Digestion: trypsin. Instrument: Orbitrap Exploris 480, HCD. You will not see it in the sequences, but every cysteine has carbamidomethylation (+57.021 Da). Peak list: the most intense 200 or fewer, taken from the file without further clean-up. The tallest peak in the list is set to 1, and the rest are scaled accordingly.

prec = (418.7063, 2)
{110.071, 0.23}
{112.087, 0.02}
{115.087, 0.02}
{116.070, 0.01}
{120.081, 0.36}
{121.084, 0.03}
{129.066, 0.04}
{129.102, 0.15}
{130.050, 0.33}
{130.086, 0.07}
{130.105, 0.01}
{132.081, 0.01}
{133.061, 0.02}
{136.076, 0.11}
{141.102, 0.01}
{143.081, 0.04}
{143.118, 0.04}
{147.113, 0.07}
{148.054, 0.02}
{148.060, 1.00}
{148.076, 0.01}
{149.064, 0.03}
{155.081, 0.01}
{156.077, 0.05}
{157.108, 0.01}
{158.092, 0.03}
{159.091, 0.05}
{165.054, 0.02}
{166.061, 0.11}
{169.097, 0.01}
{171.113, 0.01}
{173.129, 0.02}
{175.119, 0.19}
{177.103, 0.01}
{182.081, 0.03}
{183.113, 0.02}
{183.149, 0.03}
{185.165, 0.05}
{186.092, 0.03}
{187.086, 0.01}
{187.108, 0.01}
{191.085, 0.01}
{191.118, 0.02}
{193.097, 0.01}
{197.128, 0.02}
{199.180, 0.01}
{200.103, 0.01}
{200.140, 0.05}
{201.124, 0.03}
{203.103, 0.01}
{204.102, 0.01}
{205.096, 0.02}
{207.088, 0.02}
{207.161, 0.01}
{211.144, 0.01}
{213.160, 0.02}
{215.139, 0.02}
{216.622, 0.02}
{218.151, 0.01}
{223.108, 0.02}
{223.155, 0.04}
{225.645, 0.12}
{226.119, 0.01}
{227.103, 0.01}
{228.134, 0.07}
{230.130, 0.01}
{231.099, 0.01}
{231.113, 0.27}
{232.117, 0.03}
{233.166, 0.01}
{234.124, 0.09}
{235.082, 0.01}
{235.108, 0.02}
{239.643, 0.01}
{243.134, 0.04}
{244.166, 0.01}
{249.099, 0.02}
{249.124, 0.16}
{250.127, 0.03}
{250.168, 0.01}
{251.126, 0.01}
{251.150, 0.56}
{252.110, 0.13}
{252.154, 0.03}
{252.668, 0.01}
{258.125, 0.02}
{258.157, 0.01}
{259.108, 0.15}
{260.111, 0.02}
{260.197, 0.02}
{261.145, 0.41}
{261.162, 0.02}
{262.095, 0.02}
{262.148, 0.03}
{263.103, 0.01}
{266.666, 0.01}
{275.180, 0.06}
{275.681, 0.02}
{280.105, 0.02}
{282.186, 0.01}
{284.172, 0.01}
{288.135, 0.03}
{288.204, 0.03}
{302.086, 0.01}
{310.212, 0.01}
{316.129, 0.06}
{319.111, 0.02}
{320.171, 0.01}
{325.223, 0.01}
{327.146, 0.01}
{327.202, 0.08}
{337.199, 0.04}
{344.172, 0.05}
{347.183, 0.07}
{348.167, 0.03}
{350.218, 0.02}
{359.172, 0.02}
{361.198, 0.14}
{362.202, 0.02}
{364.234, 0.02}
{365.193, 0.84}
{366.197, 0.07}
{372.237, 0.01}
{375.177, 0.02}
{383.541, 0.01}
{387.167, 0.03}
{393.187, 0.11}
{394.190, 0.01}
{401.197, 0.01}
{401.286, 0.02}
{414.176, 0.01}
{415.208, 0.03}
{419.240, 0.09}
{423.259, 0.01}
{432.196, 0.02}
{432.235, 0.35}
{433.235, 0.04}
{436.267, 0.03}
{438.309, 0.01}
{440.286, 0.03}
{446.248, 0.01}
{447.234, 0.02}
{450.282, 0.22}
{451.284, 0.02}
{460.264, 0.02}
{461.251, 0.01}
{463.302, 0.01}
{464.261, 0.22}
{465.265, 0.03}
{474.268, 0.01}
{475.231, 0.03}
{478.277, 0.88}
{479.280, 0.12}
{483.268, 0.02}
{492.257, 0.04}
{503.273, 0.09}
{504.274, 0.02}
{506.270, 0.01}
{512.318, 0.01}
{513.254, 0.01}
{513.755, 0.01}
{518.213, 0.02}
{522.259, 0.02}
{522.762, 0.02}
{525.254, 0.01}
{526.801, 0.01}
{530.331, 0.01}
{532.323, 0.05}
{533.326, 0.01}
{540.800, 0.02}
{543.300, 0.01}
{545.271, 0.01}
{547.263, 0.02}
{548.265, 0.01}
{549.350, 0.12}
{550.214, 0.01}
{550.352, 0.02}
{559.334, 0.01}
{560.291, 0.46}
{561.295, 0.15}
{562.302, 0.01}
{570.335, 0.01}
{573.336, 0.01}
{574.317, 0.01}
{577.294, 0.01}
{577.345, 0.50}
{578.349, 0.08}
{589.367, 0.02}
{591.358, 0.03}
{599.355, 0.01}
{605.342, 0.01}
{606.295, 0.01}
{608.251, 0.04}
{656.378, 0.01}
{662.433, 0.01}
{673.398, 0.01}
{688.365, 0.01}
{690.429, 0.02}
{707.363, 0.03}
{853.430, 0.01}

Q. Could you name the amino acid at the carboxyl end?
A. Arginine, written R.

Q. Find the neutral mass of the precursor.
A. 835.398 Da, the result of (m/z minus 1.00728) times 2.

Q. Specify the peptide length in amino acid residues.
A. Number of residues: 7.

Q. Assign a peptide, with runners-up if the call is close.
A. EFGAAWR, almost certain, 99%

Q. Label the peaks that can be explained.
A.
112.087 immonium R-NH3
120.081 immonium F
121.084 immonium F+i
157.108 y1-H2O
158.092 y1-NH3
159.091 immonium W
175.119 y1
200.103 internal GAA
249.124 a2
250.127 a2+i
259.108 b2-H2O
260.111 b2-H2O+i
316.129 b3-H2O
344.172 y2-NH3
361.198 y2
362.202 y2+i
387.167 b4-H2O
415.208 y3-NH3
432.235 y3
433.235 y3+i
503.273 y4
504.274 y4+i
560.291 y5
561.295 y5+i
562.302 y5+2i
707.363 y6